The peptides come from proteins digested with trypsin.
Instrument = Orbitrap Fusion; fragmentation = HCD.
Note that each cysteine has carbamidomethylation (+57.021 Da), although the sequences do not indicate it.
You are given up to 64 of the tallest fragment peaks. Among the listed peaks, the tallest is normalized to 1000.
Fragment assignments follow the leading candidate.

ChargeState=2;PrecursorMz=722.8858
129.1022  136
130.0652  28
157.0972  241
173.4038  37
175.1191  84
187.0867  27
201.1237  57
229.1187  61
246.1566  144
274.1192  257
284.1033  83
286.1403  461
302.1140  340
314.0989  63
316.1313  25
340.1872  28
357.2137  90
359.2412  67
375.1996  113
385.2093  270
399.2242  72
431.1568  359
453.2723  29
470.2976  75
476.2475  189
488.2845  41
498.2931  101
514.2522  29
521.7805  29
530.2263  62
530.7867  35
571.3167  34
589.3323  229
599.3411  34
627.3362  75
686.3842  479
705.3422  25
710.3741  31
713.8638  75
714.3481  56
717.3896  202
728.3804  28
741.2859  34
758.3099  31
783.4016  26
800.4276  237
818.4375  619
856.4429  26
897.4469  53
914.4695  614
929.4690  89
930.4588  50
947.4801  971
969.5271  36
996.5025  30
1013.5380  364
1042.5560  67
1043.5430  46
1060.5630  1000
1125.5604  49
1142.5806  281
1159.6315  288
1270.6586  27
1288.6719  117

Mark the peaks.
m/z 175.1191: y1
m/z 246.1566: y2
m/z 375.1996: y3
m/z 476.2475: y4
m/z 589.3323: y5
m/z 717.3896: y6
m/z 818.4375: y7
m/z 947.4801: y8
m/z 1060.5630: y9
m/z 530.7867: y9²⁺
m/z 1159.6315: y10
m/z 1288.6719: y11
m/z 157.0972: b2
m/z 286.1403: b3
m/z 385.2093: b4
m/z 498.2931: b5
m/z 627.3362: b6
m/z 728.3804: b7
m/z 856.4429: b8
m/z 969.5271: b9
m/z 1270.6586: b12
m/z 571.3167: y5-H2O
m/z 800.4276: y7-H2O
m/z 929.4690: y8-H2O
m/z 930.4588: y8-NH3
m/z 1042.5560: y9-H2O
m/z 1043.5430: y9-NH3
m/z 521.7805: y9-H2O²⁺
m/z 710.3741: b7-H2O
m/z 129.1022: a2
m/z 357.2137: a4
m/z 470.2976: a5
m/z 599.3411: a6
m/z 201.1237: int(VE-CO)
m/z 229.1187: int(VE)

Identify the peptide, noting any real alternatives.
GVEVLETQLTQ[Deamidated]AR [0.99]

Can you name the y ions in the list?
y1, y2, y3, y4, y5, y6, y7, y8, y9, y10 and y11.